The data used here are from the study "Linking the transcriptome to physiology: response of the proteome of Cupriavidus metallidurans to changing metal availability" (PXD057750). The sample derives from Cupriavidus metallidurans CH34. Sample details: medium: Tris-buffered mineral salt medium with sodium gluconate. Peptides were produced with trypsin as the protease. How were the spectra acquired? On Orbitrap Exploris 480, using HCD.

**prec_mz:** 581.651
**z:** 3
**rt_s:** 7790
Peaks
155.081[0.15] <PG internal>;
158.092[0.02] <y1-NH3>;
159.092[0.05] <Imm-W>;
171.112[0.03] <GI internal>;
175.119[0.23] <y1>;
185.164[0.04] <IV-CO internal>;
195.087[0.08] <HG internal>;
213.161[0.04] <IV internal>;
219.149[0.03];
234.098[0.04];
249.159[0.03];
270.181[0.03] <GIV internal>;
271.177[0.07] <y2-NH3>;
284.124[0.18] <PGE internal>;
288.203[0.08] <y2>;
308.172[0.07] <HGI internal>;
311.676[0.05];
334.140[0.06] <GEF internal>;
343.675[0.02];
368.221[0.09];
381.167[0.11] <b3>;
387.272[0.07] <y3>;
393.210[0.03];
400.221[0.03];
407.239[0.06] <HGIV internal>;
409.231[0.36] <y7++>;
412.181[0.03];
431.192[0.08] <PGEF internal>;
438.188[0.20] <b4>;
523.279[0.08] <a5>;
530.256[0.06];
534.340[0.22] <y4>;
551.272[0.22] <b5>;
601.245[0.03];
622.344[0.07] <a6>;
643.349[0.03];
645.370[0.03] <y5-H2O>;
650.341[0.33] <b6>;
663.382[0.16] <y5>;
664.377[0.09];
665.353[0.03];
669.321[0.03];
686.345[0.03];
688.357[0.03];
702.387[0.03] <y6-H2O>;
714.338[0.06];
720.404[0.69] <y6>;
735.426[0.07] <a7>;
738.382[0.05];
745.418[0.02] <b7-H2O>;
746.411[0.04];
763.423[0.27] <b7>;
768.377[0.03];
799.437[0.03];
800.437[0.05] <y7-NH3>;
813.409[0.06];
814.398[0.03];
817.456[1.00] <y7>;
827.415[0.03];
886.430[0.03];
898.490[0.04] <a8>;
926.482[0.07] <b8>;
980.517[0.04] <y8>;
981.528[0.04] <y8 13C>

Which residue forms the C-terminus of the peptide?
Arginine, R.

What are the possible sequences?
  GWHGIVLYPGEFVIR	99%

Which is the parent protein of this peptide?
Zinc-dependent peptidase (Rmet_2136, Q1LLG1), residues 96 to 110.

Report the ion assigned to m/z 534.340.
m/z 534.340 corresponds to y4, i.e. the last 4 residues (FVIR), charge 1+.

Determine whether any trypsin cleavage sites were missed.
Count: 0.